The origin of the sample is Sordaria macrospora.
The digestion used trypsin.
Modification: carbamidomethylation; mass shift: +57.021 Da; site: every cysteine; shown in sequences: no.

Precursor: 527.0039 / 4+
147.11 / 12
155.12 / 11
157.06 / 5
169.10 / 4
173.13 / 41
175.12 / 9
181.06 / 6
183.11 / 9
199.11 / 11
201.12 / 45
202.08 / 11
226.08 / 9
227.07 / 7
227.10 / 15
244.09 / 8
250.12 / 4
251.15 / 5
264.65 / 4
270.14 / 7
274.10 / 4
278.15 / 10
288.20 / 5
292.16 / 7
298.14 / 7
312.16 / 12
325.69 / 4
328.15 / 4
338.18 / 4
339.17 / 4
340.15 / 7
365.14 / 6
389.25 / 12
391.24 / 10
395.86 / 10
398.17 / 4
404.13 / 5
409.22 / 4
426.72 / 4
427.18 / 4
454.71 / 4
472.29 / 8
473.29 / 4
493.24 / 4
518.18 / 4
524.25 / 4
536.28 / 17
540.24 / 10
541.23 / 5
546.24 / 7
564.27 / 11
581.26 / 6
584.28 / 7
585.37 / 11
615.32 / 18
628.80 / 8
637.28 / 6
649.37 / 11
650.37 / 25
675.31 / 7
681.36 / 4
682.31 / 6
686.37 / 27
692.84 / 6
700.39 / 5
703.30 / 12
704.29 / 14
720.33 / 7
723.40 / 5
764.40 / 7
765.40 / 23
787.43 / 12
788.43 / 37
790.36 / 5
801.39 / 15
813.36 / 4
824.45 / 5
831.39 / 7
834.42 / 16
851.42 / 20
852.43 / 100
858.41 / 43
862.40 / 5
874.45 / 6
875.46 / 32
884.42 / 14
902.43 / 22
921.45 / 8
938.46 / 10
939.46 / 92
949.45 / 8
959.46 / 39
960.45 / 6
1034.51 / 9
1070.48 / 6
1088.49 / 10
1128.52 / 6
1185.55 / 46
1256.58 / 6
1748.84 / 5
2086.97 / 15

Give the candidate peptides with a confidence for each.
QDISNYKAPETGDASHLMK
Probability correct: 0.99

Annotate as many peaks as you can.
y1 147.11, y2 278.15, y3 391.24, y4++ 264.65, y5 615.32, y6 686.37, y7 801.39, y8 858.41, y9 959.46, y10 1088.49, y11 1185.55, y11+++ 395.86, y12 1256.58, y12++ 628.80, y13++ 692.84, y15++ 831.39, y16 1748.84, b2 244.09, y10-H2O 1070.48, y11-H2O++ 584.28, b2-H2O 226.08, b2-NH3 227.07, b3-H2O 339.17, b3-NH3 340.15, b4-NH3 427.18, b5-H2O 540.24, b5-NH3 541.23, b6-H2O 703.30, b6-NH3 704.29, b8-H2O 902.43, b10-H2O 1128.52, TGD internal 274.10, APE internal 298.14, PET internal 328.15, SHL internal 338.18, SNY internal 365.14, ASHL internal 409.22, SNYK internal 493.24
Probably mixed in: LSSDLM(ox)TLR/2 at m/z 526.28, with y1 175.12, b2 201.12, y2 288.20, y3 389.25, y4 536.28, y5 649.37, y7 851.42, y8 938.46